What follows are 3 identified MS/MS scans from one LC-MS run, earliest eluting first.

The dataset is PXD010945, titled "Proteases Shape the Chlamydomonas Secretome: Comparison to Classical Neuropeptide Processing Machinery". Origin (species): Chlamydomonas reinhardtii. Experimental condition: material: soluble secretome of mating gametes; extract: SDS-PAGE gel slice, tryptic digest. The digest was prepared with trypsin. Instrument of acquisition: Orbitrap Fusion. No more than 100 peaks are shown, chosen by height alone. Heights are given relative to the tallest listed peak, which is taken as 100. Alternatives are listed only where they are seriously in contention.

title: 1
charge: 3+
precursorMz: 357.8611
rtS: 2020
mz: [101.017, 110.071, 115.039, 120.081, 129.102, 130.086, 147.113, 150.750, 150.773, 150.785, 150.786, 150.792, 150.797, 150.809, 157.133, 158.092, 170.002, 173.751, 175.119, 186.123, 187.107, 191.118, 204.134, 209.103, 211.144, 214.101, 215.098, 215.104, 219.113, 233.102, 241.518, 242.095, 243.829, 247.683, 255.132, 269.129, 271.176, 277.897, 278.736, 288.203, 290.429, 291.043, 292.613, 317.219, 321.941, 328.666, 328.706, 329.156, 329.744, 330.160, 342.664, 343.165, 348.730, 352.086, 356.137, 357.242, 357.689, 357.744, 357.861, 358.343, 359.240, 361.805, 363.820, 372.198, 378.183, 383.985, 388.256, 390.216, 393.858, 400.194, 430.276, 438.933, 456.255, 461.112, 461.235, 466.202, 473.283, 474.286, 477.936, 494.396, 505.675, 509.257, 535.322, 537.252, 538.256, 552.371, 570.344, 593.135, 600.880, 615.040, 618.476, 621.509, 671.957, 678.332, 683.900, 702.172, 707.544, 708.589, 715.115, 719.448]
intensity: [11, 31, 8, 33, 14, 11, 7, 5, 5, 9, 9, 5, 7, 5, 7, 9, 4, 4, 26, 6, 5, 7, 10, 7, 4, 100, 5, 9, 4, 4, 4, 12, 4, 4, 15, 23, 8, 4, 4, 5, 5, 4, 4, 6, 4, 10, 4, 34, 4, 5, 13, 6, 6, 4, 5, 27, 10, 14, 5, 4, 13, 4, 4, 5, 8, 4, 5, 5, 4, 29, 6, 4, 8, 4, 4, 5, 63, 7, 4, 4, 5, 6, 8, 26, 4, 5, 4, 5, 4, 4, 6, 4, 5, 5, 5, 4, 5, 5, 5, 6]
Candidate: RGDAHFALGK
Confidence in the match: secure
Fragment ions:
y1	147.113
y2	204.134
y3	317.219
y4	388.256
y5	535.322
b3	329.156
b4	400.194
b5	537.252
b5 2+	269.129
b6 2+	342.664
b7 2+	378.183
y1-H2O	129.102
y1-NH3	130.086
y2-H2O	186.123
y2-NH3	187.107
a4	372.198
a5	509.257
p 3+	357.861
immonium H	110.071
immonium F	120.081
b3 13C	330.160
b6 2+ 13C	343.165
b5 13C	538.256

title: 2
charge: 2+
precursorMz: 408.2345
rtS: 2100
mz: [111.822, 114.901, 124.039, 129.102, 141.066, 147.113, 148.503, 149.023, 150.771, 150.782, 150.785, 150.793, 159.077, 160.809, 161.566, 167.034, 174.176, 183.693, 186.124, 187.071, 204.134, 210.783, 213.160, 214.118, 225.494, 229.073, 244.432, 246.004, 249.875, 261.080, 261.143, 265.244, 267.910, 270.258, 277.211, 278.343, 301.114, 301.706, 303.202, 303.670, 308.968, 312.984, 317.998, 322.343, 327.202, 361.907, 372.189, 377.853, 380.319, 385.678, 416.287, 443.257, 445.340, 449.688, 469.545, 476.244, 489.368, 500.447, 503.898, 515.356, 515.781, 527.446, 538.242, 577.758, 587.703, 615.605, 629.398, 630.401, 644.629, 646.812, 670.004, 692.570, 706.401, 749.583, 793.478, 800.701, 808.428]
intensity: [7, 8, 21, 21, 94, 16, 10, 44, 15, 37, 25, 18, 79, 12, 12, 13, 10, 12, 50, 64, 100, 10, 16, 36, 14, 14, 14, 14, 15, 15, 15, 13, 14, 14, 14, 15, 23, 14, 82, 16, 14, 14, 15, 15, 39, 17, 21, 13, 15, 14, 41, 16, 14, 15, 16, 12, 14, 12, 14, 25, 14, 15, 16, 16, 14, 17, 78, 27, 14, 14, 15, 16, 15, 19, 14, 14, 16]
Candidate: GENVLVGK
Confidence in the match: secure
Fragment ions:
y1	147.113
y2	204.134
y3	303.202
y4	416.287
y5	515.356
y6	629.398
b2	187.071
b3	301.114
y1-H2O	129.102
y2-H2O	186.124
a2	159.077
internal-NVL	327.202
y6 13C	630.401

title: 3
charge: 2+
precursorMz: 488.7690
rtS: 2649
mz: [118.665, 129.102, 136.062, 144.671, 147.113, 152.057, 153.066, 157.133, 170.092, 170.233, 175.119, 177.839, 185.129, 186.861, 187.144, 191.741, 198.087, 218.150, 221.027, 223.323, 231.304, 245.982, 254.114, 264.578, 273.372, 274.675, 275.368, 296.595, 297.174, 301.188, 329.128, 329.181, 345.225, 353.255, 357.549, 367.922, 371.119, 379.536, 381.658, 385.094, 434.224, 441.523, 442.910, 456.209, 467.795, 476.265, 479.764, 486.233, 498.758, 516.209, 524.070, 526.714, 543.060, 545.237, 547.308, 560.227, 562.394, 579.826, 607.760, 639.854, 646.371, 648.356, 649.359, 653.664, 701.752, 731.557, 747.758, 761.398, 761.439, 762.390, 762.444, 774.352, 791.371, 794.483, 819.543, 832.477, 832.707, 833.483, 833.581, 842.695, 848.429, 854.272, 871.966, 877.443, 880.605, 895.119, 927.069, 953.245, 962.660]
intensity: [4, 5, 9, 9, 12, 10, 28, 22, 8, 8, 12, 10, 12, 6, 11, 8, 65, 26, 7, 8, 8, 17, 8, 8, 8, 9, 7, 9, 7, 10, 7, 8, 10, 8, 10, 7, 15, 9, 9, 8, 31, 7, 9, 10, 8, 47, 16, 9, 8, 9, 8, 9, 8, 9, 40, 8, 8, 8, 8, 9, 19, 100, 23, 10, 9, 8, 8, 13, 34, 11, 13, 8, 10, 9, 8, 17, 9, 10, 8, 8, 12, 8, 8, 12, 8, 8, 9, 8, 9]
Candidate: GSALTISEAK
Confidence in the match: secure
Fragment ions:
y1	147.113
y2	218.150
y4	434.224
y5	547.308
y6	648.356
y7	761.439
y8	832.477
b4	329.181
y1-H2O	129.102
b3-H2O	198.087
a4	301.188
p-H2O 2+	479.764
y6 13C	649.359
y7 13C	762.444
y8 13C	833.483